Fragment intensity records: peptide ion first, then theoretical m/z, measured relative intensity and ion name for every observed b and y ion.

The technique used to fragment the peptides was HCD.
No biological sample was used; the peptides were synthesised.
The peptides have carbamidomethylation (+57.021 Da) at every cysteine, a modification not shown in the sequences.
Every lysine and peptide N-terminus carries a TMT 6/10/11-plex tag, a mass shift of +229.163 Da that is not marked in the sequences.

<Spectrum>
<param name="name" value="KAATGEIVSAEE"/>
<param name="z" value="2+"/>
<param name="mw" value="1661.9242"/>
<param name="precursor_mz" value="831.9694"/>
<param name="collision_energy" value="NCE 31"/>
<mass_to_charge>148.060 277.103 348.140 435.172 508.811 534.241 565.353 587.428 614.887 658.403 693.922 729.502 758.443 830.550 1016.614 1129.698 1228.767 1315.799</mass_to_charge>
<ab>3.0 7.0 3.0 5.0 50.0 4.0 85.0 4.0 100.0 65.0 25.0 3.0 50.0 2.0 8.0 9.0 7.0 1.0</ab>
<ion>"y(1)" "y(2)" "y(3)" "y(4)" "b(6)++" "y(5)" "b(7)++" "b(1)" "b(8)++" "b(9)++" "b(10)++" "b(3)" "b(11)++" "b(4)" "b(6)" "b(7)" "b(8)" "b(9)"</ion>
</Spectrum>

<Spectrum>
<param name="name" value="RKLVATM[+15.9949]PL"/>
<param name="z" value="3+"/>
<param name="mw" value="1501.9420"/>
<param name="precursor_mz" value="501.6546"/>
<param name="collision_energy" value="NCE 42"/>
<mass_to_charge>132.102 229.155 372.268 386.271 428.810 478.344 513.863 564.387 637.905 1127.766</mass_to_charge>
<ab>2.0 100.0 4.0 4.0 8.0 19.0 41.0 74.0 5.0 2.0</ab>
<ion>"y(1)" "y(2)" "b(2)++" "b(1)" "b(3)++" "b(4)++" "b(5)++" "b(6)++" "b(7)++" "b(6)"</ion>
</Spectrum>

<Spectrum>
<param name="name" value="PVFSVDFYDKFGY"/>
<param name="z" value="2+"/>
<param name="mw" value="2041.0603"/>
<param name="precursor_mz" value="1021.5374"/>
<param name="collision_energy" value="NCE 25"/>
<mass_to_charge>426.291 573.360 660.392 743.429 759.460 828.956 858.456 874.487 902.490 931.000 1021.519 1168.588 1184.619 1283.615 1299.646 1469.715 1616.783</mass_to_charge>
<ab>0.8 0.6 0.3 1.7 0.3 0.9 0.2 1.0 1.1 0.6 100.0 0.7 0.1 0.3 0.7 0.2 0.1</ab>
<ion>"b(2)" "b(3)" "b(4)" "y(4)" "b(5)" "b(10)++" "y(5)" "b(6)" "b(11)++" "b(12)++" "y(6)" "y(7)" "b(8)" "y(8)" "b(9)" "y(10)" "y(11)"</ion>
</Spectrum>

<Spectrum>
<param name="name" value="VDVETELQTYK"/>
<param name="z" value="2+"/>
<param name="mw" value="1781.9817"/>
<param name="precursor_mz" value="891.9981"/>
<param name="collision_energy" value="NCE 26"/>
<mass_to_charge>329.239 376.276 444.266 539.339 543.334 640.387 672.377 768.445 773.424 881.529 902.467 1010.572 1015.551 1111.620 1143.609 1240.662 1244.657 1339.731 1407.720 1454.758</mass_to_charge>
<ab>41.0 50.0 100.0 32.0 30.0 38.0 45.0 31.0 15.0 36.0 41.0 16.0 31.0 34.0 29.0 27.0 16.0 40.0 8.0 31.0</ab>
<ion>"b(1)" "y(1)" "b(2)" "y(2)" "b(3)" "y(3)" "b(4)" "y(4)" "b(5)" "y(5)" "b(6)" "y(6)" "b(7)" "y(7)" "b(8)" "y(8)" "b(9)" "y(9)" "b(10)" "y(10)"</ion>
</Spectrum>